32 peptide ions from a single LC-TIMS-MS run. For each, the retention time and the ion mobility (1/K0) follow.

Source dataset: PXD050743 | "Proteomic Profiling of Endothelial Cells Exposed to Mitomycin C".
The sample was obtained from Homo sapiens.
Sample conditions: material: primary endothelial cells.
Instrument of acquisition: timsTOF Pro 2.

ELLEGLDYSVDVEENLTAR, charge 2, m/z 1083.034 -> 1/K0 1.219, RT 53.8 min
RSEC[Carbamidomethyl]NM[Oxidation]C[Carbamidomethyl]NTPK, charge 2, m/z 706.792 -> 1/K0 0.962, RT 5.2 min
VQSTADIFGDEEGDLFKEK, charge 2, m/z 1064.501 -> 1/K0 1.229, RT 42.7 min
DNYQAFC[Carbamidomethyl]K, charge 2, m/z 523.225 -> 1/K0 0.831, RT 12.6 min
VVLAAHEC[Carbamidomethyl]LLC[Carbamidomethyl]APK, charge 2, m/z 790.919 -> 1/K0 1.132, RT 28.8 min
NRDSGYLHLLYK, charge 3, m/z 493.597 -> 1/K0 0.803, RT 27.5 min
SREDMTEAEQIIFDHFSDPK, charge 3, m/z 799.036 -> 1/K0 0.986, RT 50.4 min
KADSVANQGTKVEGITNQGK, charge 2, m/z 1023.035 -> 1/K0 1.144, RT 11.0 min
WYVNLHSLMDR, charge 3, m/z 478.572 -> 1/K0 0.807, RT 46.6 min
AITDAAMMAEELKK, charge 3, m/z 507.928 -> 1/K0 0.846, RT 31.5 min
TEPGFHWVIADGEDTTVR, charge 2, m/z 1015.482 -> 1/K0 1.170, RT 40.3 min
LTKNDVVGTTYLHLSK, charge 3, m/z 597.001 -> 1/K0 0.930, RT 26.7 min
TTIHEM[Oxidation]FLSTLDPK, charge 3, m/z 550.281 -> 1/K0 0.831, RT 34.0 min
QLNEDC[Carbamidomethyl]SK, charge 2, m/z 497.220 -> 1/K0 0.847, RT 5.7 min
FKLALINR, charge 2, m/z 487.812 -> 1/K0 0.841, RT 31.7 min
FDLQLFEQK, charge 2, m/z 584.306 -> 1/K0 0.892, RT 46.8 min
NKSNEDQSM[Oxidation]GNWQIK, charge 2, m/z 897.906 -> 1/K0 1.061, RT 12.5 min
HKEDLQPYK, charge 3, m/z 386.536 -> 1/K0 0.699, RT 7.4 min
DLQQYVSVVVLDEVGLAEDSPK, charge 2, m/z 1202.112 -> 1/K0 1.458, RT 62.3 min
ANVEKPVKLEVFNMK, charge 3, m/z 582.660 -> 1/K0 0.883, RT 29.9 min
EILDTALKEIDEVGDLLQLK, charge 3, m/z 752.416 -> 1/K0 1.010, RT 63.5 min
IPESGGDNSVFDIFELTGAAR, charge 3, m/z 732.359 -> 1/K0 0.941, RT 60.8 min
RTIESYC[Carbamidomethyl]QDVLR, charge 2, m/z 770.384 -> 1/K0 1.028, RT 20.6 min
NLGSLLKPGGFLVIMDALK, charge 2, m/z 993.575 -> 1/K0 1.238, RT 62.4 min
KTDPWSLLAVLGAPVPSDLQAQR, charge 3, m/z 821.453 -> 1/K0 0.957, RT 61.3 min
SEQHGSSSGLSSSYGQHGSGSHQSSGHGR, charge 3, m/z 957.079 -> 1/K0 1.064, RT 5.9 min
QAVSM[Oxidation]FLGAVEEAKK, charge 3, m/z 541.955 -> 1/K0 0.835, RT 34.2 min
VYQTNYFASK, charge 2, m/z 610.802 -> 1/K0 0.936, RT 18.5 min
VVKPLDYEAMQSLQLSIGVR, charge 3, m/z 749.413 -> 1/K0 1.004, RT 52.6 min
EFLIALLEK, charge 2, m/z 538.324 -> 1/K0 0.877, RT 57.0 min
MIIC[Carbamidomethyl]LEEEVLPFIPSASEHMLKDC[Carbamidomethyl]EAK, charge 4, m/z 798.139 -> 1/K0 1.010, RT 59.8 min
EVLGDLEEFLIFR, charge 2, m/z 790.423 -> 1/K0 1.054, RT 62.6 min